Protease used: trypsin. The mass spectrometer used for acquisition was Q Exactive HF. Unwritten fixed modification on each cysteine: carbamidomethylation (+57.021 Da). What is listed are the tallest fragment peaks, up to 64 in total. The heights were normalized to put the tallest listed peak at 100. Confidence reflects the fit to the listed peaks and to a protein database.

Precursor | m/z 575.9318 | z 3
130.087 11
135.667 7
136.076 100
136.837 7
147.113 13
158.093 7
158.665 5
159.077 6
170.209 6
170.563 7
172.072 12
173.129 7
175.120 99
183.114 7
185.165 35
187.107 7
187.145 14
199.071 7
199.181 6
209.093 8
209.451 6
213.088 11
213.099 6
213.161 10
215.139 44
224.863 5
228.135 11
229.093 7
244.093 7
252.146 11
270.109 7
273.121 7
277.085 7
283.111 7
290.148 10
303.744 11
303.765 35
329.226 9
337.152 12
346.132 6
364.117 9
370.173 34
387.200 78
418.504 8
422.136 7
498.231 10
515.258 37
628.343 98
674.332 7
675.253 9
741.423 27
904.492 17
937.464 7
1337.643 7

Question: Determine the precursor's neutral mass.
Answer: 1724.774 Da, from (m/z − 1.00728) × 3.

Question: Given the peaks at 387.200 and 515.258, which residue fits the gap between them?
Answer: A difference of 128.058 is observed; it matches glutamine (Q), residue mass 128.059.

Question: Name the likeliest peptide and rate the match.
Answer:
  NGGETSEM[+15.9949]YLIQPDR (confident)

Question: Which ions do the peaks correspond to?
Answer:
136.08 imm Y
158.09 y1-NH3
172.07 b2
175.12 y1
213.09 PD internal
229.09 b3
244.09 GGE internal
273.12 y2-NH3
277.09 EM[+15.9949] internal
290.15 y2
364.12 SEM[+15.9949] internal
370.17 y3-NH3
387.20 y3
498.23 y4-NH3
515.26 y4
628.34 y5
741.42 y6
904.49 y7

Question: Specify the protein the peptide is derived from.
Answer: Fibrinogen beta chain (FGB, F6PH38), residues 251 to 265.

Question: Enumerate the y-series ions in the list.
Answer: y1, y2, y3, y4, y5, y6 and y7.